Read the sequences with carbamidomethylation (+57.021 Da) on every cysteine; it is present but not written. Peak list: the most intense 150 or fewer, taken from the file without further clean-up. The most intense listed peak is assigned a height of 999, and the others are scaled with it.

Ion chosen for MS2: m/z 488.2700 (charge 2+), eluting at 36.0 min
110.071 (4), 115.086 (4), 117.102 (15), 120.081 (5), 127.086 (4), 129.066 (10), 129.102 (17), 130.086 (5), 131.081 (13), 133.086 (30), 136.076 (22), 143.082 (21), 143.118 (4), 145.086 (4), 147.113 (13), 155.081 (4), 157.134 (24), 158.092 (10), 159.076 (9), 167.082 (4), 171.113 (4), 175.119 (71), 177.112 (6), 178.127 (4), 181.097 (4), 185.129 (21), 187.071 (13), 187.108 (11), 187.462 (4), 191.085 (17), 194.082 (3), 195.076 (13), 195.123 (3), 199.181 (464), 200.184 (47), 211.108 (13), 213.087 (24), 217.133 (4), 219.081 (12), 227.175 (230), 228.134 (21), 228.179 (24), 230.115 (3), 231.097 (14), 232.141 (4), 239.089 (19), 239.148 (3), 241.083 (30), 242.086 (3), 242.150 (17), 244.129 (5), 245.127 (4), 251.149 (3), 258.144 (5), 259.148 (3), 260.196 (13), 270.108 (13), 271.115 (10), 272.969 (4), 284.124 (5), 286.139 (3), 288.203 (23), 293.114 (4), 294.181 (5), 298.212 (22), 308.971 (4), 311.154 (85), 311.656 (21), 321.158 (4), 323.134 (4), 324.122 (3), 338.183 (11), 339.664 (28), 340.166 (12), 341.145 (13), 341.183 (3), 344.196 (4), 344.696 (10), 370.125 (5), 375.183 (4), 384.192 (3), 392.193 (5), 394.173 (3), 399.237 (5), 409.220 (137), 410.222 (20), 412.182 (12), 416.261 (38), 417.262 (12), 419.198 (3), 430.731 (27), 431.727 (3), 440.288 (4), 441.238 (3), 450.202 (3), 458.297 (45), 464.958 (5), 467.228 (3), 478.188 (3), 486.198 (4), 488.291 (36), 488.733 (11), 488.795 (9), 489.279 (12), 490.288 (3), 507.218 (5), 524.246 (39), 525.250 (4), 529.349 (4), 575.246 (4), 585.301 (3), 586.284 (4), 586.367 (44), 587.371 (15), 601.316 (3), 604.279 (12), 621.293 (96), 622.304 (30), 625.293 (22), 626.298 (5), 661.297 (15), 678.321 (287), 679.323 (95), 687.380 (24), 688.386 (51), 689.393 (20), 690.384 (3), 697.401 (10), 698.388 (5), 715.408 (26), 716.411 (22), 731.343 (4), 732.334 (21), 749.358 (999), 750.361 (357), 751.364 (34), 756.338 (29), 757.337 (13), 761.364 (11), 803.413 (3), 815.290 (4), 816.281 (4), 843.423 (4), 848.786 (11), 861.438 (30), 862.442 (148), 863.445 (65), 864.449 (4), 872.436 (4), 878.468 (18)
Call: ILAGPDAYR
Posterior probability: 90%
Other contenders: none
Modifications: none
Share of listed intensity explained: 74%
Protein's organism: Homo sapiens
Residues the ladder does not order: none
Fragment matches:
- y7, 749.358
- a2, 199.181
- y7 13C, 750.361
- y6, 678.321
- b2, 227.175
- y8, 862.442
- y3, 409.220
- y6 13C, 679.323
- y5 2+, 311.154
- y1, 175.119
- y8 13C, 863.445
- a2 13C, 200.184
- y4, 524.246
- y7 13C2, 751.364
- y6 2+, 339.664
- int(LA-CO), 157.134
- b2 13C, 228.179
- int(PD), 213.087
- b3, 298.212
- imm(Y), 136.076
- int(LA), 185.129
- y7-NH3, 732.334
- y5 2+ 13C, 311.656
- y3 13C, 410.222
- int(LAG), 242.150
- y6-NH3, 661.297
- int(DA), 187.071
- int(AGPD), 341.145
- int(GPD), 270.108
- y6 2+ 13C, 340.166
- y5-NH3, 604.279
- y2, 338.183
- int(AG), 129.066
- y1-NH3, 158.092
- int(DA-CO), 159.076
- y4-NH3, 507.218
- int(PDA), 284.124
- y3-NH3, 392.193
- y7 2+, 375.183
- int(GP-CO), 127.086
- int(GP), 155.081
- y8 13C2, 864.449
- y2-NH3, 321.158
- y4 13C, 525.250
- y7-H2O, 731.343
- y8 2+, 431.727

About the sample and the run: Organism of origin: Homo sapiens. The spectra were recorded with HCD fragmentation.